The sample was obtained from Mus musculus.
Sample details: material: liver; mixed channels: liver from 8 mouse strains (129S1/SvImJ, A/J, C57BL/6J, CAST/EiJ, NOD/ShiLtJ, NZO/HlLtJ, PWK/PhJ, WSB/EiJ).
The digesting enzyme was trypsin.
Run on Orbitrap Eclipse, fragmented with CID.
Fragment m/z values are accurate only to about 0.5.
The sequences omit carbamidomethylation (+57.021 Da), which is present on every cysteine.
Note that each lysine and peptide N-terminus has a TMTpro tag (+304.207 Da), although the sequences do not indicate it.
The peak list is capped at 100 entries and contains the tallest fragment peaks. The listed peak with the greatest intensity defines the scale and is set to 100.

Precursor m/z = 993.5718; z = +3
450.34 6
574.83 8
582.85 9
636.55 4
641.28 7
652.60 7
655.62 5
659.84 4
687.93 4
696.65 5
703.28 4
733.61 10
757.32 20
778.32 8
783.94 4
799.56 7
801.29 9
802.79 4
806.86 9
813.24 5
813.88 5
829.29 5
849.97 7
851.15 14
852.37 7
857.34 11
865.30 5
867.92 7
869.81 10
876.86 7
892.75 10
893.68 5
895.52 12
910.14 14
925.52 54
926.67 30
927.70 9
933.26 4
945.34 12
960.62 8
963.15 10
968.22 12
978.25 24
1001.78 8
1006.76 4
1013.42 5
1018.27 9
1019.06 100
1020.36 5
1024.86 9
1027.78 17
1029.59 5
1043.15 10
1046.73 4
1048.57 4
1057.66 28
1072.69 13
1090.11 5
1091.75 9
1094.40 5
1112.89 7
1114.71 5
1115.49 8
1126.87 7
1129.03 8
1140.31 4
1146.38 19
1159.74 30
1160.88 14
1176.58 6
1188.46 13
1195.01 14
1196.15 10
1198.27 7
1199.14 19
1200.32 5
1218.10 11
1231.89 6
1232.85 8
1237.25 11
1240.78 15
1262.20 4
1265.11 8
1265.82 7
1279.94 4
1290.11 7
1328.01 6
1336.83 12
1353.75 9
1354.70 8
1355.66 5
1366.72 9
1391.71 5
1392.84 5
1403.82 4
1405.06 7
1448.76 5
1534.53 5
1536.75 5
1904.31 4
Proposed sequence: AAQINPLFPGQALLDTVPEIQALVR
Match probability: 90%
Not ruled out: none
Precursor mass error: +0.3 ppm
Share of listed intensity explained: 37%
Cleavages seen: 7 of 24
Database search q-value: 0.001
Source protein: 2-oxoadipate dehydrogenase complex component E1 (Dhtkd1, A2ATU0)
Residues: 71-95
Species: Mus musculus
Observed mass: 2977.694 Da
Order taken from the database: A1-I4, N5-F8, P9-A12, D15-T16, P18-R25
Peak labels:
m/z 1019.06: b17-H2O++
m/z 925.52: y8+
m/z 926.67: y8+ M+1
m/z 1159.74: b8+
m/z 978.25: b16++
m/z 757.32: b12++
m/z 1146.38: y21++
m/z 1027.78: b17++
m/z 1240.78: y11+
m/z 1160.88: b8+ M+1
m/z 1188.46: b20-H2O++
m/z 1336.83: y12-NH3+
m/z 1353.75: y12+
m/z 1024.86: y9+
m/z 1354.70: y12+ M+1